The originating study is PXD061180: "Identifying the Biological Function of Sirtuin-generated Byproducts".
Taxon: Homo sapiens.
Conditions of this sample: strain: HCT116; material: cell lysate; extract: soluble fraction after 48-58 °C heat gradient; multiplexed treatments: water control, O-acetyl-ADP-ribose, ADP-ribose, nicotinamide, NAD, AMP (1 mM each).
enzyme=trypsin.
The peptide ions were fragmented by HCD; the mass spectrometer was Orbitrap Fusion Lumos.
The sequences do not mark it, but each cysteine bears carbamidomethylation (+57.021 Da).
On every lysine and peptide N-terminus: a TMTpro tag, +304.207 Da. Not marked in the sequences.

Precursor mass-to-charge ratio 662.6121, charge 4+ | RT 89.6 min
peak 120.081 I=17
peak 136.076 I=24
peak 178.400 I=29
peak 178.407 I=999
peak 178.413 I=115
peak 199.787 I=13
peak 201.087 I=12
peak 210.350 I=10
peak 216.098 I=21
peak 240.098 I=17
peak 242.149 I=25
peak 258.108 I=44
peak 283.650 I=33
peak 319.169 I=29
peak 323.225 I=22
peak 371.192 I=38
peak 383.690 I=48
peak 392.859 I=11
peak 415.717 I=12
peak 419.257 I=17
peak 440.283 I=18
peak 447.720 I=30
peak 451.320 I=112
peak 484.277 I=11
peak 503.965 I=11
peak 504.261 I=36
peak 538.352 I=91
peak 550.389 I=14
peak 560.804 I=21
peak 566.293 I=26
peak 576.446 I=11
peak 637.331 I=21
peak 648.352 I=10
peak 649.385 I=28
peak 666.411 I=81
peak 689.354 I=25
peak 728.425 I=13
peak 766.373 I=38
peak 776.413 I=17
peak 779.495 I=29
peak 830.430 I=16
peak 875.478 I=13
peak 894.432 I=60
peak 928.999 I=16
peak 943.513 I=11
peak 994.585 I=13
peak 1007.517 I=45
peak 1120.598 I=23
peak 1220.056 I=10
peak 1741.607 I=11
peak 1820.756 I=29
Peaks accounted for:
451.32	y1+ +K
538.35	y2+ +S
666.41	y3+ +Q
779.50	y4+ +I
994.59	y6+ +SQ
419.26	b1+ +N
566.29	b2+ +M[Oxidation]
637.33	b3+ +A
766.37	b4+ +E
894.43	b5+ +Q
1007.52	b6+ +I
1120.60	b7+ +I
649.39	y3-NH3+
830.43	b5-CH4SO+
943.51	b6-CH4SO+
371.19	int. EQI
484.28	int. EQII
136.08	imm. Y
Interpretation: NM[Oxidation]AEQIIQEIYSQIQSK
Certainty: 99%
Modifications: oxidation on M2
Precursor mass error: +0.3 ppm
Intensity explained: 28%
Protein match: Transketolase (TKT, P29401)
Protein positions: 265-281
Protein's organism: Homo sapiens